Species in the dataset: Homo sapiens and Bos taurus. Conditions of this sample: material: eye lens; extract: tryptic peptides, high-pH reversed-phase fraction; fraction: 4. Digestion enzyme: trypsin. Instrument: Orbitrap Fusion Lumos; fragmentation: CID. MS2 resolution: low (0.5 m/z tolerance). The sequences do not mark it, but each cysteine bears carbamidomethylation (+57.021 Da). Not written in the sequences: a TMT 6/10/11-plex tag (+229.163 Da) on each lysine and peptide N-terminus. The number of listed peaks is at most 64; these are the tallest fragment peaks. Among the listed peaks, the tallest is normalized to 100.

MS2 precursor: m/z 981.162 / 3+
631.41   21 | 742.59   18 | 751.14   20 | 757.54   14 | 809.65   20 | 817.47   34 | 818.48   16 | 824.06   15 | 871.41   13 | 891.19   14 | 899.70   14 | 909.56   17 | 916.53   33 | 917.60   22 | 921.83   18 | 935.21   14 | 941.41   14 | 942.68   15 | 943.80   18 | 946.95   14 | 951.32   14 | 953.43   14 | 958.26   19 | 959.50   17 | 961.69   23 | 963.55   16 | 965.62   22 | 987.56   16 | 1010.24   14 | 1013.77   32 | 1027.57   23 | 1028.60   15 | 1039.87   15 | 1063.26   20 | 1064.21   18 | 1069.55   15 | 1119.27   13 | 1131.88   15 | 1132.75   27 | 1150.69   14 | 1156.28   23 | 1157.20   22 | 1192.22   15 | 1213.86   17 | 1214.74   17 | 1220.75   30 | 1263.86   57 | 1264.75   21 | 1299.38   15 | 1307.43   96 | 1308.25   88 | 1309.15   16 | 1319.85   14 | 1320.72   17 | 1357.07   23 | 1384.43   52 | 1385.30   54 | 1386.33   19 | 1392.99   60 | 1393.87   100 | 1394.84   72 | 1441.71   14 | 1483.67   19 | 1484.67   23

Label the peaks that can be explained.
1027.57 is y8, 751.14 is y12 2+, 1013.77 is y16 2+, 1063.26 is y17 2+, 1156.28 is y18 2+, 1263.86 is y21 2+, 1307.43 is y22 2+, 631.41 is b5, 817.47 is b6, 916.53 is b7, 987.56 is b8, 1150.69 is b9, 1441.71 is b11, 958.26 is b15 2+, 1213.86 is b19 2+, 1319.85 is b21 2+, 1384.43 is b22 2+, 818.48 is b6 iso1, 917.60 is b7 iso1, 1028.60 is y8 iso1

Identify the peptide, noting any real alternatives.
VSSGAWVAYQYPGYRGYQYVLER
Conf.: very high, 99%

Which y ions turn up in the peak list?
y8, y12, y16, y17, y18, y21 and y22.

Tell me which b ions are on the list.
b5, b6, b7, b8, b9, b11, b15, b19, b21 and b22.

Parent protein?
Beta-crystallin A2 (CRYBA2, P53672, Homo sapiens), residues 145 to 167; the same sequence is also encoded elsewhere (other genes: 1).